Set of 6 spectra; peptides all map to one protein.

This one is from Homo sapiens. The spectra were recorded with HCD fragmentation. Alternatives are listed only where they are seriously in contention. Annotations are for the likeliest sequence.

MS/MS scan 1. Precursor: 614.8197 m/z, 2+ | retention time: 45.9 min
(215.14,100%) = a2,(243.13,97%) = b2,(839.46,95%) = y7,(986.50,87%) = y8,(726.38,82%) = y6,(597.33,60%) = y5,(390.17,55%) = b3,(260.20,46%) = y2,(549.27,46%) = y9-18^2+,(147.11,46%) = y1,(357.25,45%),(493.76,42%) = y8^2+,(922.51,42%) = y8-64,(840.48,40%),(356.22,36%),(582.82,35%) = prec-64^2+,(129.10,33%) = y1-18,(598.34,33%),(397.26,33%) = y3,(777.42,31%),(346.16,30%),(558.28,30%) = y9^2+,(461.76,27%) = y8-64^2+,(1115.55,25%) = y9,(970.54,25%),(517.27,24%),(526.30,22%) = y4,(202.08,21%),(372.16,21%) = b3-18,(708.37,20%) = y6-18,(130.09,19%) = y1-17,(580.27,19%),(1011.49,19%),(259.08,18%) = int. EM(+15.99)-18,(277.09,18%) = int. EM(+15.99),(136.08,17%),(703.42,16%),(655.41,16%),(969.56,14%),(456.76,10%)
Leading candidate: IEM(+15.99)LEAEHLK
Reliability: 99%
Next best: n/a

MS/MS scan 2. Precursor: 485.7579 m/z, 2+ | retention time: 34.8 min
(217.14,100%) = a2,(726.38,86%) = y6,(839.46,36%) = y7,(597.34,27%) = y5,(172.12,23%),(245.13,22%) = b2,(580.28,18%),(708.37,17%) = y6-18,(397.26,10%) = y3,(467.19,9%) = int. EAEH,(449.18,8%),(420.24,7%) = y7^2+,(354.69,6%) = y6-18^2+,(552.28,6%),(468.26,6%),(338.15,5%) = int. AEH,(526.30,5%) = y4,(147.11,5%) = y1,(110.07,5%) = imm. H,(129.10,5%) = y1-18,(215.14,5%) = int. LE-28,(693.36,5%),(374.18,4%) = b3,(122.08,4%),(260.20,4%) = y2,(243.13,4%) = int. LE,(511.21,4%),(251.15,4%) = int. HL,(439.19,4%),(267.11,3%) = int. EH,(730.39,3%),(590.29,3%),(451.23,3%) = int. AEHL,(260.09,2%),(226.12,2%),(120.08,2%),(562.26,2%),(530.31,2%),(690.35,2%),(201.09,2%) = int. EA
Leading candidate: MLEAEHLK
Reliability: 99%
Next best: n/a

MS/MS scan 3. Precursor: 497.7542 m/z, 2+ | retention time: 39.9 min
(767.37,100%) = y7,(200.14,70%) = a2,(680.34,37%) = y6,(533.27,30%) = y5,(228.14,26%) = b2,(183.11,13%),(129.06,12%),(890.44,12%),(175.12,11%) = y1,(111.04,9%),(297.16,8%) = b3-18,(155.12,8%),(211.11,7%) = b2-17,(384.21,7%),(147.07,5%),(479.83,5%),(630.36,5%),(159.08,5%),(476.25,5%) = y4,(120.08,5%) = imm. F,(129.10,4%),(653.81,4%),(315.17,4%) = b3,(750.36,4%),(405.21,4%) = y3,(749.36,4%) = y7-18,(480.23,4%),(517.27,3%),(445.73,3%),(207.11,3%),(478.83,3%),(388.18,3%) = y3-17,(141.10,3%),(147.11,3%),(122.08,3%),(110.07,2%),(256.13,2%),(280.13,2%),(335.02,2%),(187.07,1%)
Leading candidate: NLSFGATER
Reliability: 99%
Next best: n/a

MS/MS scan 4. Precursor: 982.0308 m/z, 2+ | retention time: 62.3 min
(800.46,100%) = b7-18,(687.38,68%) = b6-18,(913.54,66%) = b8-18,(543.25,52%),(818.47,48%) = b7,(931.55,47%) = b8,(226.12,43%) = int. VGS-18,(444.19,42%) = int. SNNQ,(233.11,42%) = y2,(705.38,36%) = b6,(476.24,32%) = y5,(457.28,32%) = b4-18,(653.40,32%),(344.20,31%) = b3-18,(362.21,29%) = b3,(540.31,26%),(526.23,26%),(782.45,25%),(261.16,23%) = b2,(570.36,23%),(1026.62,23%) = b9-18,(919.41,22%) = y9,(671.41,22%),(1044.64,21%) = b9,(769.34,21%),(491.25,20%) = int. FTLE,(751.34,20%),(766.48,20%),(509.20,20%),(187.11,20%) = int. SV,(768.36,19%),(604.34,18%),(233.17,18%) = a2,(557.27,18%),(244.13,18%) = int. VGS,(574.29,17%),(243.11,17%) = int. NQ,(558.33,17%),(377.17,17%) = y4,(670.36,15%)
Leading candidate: IFTLETILISNNQVGSVD
Reliability: 99%
Next best: n/a

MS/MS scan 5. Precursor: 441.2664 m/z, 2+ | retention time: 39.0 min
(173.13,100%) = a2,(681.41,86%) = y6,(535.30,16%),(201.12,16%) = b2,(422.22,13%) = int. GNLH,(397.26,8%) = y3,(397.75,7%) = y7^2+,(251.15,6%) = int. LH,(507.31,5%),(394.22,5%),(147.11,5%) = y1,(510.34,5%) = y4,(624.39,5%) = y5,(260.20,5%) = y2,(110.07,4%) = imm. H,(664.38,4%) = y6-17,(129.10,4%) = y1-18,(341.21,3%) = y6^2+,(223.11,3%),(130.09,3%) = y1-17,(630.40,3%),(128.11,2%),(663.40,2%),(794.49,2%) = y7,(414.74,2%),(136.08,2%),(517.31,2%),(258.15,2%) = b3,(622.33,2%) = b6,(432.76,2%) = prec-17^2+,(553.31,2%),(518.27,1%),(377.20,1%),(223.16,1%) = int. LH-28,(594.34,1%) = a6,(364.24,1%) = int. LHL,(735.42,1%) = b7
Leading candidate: SLGNLHLK
Reliability: 99%
Next best: n/a

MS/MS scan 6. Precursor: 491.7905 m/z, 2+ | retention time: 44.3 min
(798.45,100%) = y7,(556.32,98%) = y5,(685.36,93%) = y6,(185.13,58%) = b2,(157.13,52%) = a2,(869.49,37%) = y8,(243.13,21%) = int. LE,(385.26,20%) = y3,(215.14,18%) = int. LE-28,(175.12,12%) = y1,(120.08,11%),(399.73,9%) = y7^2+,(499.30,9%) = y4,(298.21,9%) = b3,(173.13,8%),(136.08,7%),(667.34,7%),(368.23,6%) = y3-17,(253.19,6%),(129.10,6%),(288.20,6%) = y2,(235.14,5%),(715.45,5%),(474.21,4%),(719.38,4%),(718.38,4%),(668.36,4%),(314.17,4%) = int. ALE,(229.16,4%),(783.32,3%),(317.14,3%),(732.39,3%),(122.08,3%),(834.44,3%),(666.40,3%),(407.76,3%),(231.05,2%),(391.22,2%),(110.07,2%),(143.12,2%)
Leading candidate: LALEGNPLR
Reliability: 99%
Next best: n/a

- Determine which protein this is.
  Leucine-rich repeat-containing protein 40 (LRRC40, Q9H9A6).

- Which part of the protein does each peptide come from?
  NLSFGATER (69-77), IEMLEAEHLK (277-286), MLEAEHLK (279-286), SLGNLHLK (330-337), LALEGNPLR (339-347), IFTLETILISNNQVGSVD (517-534).

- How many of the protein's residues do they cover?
  The coverage comes to 54 of 602 residues, or 9%.